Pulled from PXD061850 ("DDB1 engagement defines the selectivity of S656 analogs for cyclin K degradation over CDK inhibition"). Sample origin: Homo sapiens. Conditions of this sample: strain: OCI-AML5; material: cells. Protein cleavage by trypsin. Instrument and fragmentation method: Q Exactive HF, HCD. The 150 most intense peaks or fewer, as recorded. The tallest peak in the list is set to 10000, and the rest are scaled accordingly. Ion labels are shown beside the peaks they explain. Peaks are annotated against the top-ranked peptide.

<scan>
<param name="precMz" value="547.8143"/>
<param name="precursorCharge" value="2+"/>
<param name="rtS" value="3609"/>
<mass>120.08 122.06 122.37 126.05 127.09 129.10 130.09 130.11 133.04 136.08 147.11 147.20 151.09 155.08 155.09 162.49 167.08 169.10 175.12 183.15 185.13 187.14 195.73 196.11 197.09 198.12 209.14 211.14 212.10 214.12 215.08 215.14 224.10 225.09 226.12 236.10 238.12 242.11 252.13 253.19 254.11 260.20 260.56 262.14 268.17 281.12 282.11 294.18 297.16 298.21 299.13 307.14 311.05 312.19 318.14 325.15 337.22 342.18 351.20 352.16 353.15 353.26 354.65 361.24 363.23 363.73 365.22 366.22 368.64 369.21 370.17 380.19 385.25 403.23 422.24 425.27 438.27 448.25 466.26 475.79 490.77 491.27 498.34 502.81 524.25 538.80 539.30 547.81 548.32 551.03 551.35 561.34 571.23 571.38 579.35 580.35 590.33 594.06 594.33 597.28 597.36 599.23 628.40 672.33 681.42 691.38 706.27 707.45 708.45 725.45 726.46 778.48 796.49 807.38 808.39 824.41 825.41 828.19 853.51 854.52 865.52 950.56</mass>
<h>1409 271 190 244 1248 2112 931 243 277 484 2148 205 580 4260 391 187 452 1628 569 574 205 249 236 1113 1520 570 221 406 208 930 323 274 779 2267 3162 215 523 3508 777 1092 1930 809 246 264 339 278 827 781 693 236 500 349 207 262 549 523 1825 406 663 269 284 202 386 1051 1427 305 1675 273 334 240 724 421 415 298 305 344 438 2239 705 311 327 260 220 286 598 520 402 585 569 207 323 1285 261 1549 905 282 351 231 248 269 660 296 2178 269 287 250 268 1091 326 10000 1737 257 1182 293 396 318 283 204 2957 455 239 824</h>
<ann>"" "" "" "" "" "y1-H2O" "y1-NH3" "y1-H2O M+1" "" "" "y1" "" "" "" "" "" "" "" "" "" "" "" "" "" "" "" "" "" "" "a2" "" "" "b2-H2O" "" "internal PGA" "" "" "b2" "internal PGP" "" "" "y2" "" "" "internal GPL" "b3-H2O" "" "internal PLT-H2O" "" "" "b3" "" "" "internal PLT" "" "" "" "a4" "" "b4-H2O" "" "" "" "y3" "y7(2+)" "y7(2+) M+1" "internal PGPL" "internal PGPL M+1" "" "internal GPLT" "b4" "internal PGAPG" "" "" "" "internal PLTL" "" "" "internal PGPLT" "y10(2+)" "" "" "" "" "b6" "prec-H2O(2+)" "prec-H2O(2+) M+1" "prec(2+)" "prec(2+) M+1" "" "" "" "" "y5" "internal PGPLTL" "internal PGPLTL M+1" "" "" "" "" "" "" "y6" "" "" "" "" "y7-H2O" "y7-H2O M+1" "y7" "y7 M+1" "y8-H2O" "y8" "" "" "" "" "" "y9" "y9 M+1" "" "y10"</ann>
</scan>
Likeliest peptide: (+57.02)-SPGAPGPLTLK
ID confidence: 75%
Precursor neutral mass: 1093.614 Da